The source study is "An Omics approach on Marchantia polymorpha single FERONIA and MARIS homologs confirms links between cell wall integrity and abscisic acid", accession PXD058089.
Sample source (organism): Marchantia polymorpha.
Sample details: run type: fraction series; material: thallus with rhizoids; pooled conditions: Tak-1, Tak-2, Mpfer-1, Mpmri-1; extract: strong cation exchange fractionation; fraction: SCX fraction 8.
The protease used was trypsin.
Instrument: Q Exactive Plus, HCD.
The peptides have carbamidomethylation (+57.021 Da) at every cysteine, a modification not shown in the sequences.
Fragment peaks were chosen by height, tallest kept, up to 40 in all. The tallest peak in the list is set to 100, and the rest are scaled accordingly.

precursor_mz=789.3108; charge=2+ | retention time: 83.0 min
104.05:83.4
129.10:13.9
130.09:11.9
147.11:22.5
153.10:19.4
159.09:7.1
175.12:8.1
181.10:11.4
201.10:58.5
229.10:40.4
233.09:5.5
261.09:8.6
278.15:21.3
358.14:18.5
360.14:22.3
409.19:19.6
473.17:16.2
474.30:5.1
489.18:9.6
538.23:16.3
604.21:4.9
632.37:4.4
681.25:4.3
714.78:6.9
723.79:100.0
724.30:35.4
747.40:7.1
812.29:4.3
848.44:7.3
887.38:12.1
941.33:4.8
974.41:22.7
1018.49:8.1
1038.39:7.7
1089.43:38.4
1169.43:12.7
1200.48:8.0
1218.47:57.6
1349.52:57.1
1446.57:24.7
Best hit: MPMEDSYWEMMK (confident)
Chemical formula: C68H100N14O21S4; Theoretical neutral mass: 1576.6070 Da; Bond coverage: 10 of 11; Observed mass: 1576.607 Da
What each peak is:
104.05 Imm-M
129.10 y1-H2O
130.09 y1-NH3
147.11 y1
159.09 Imm-W
201.10 a2
229.10 b2
233.09 internal-ME-CO
261.09 internal-ME
278.15 y2
358.14 internal-PME
360.14 b3
409.19 y3
473.17 internal-PMED
489.18 b4
538.23 y4
604.21 b5
714.78 y11-H2O++
723.79 y11++
887.38 y6
974.41 y7
1089.43 y8
1169.43 b9
1218.47 y9
1349.52 y10
1446.57 y11